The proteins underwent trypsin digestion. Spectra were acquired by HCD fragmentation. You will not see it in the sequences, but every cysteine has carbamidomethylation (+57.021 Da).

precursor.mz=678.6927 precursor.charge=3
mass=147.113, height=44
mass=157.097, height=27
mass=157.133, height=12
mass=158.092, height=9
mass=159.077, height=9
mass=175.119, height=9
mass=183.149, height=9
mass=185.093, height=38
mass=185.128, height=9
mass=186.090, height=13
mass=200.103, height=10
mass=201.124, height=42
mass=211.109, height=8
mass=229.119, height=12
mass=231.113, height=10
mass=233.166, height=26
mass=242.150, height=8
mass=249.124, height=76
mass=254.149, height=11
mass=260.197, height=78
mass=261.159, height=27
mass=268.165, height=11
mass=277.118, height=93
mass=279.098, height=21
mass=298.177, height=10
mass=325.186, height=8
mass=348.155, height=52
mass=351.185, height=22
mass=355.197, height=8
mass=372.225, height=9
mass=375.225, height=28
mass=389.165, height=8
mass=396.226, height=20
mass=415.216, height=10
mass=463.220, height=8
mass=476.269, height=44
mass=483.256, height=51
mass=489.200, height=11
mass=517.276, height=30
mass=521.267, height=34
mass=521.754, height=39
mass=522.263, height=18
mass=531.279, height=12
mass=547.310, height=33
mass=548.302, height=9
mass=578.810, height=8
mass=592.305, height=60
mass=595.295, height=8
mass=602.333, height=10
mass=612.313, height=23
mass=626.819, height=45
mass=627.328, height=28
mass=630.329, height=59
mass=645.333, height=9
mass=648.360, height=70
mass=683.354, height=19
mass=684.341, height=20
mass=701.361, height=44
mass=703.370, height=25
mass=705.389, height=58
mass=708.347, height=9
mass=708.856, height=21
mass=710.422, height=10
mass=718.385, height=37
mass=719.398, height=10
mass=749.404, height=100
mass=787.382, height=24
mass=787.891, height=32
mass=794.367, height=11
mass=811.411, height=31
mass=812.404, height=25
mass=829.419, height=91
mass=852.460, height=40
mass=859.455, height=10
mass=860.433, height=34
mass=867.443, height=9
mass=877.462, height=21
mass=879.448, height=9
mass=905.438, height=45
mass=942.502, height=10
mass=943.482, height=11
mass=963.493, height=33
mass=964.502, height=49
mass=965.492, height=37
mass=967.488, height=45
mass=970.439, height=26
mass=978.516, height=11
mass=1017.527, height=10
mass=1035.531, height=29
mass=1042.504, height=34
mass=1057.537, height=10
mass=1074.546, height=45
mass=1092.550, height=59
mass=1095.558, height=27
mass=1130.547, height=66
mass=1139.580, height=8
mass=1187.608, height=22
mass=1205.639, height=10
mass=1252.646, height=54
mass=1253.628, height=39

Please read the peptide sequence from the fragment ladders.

With a charge of 3+, the precursor at m/z 678.6927 amounts to 2033.056 Da as a neutral molecule.

y ions read from the C-terminal end; the starting point is water plus a proton (19.018):
y1 147.113: +128.095 = K
y2 260.197: +113.084 = L/I
y3 375.225: +115.028 = D
y4 476.269: +101.044 = T
y5 547.310: +71.041 = A
y6 648.360: +101.050 = T
y7 749.404: +101.044 = T
y8 877.462: +128.058 = Q
y9 978.516: +101.054 = T
y10 1035.531: +57.015 = G
y11 1092.550: +57.019 = G
y12 1205.639: +113.089 = L/I
From the last y ion to the intact peptide (MH+): 828.42 = a gap of unknown composition

For the b series, read from the N-terminus and start from a proton (1.007):
b2 185.093: +184.086 = a mass that would fit P + S
b3 298.177: +113.084 = L/I
b4 355.197: +57.020 = G
b5 483.256: +128.059 = Q
b6 630.329: +147.073 = F
b7 701.361: +71.032 = A
b8 829.419: +128.058 = Q
b9 942.502: +113.083 = L/I

So far the sequence reads <gap 184.086>LGQFAQLGGTQTTATDLK, with masses in place of the unread parts. Any L could be I.

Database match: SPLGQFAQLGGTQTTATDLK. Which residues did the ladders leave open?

184.086 Da is SP, whose residues add up to 184.085.
The whole peptide comes to 2033.043 Da, against 2033.056 measured.

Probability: 0.90
Fragment assignments:
| m/z | ion |
|---|---|
| 147.11 | y1 |
| 157.10 | a2 |
| 158.09 | internal GQ-CO |
| 159.08 | internal GT |
| 185.09 | b2 |
| 186.09 | internal GQ |
| 200.10 | internal AQ |
| 201.12 | internal DL-CO |
| 229.12 | internal DL |
| 242.15 | internal QL |
| 260.20 | y2 |
| 268.17 | internal PLG |
| 298.18 | b3 |
| 355.20 | b4 |
| 375.23 | y3 |
| 389.17 | internal TATD |
| 396.23 | internal PLGQ |
| 476.27 | y4 |
| 483.26 | b5 |
| 547.31 | y5 |
| 602.33 | a6 |
| 612.31 | b6-H2O |
| 630.33 | b6 |
| 648.36 | y6 |
| 683.35 | b7-H2O |
| 684.34 | b7-NH3 |
| 701.36 | b7 |
| 749.40 | y7 |
| 811.41 | b8-H2O |
| 812.40 | b8-NH3 |
| 829.42 | b8 |
| 859.46 | y8-H2O |
| 860.43 | y8-NH3 |
| 877.46 | y8 |
| 942.50 | b9 |
| 965.49 | y19-NH3^2 |
| 978.52 | y9 |
| 1017.53 | y10-H2O |
| 1035.53 | y10 |
| 1074.55 | y11-H2O |
| 1092.55 | y11 |
| 1139.58 | b12-H2O |
| 1205.64 | y12 |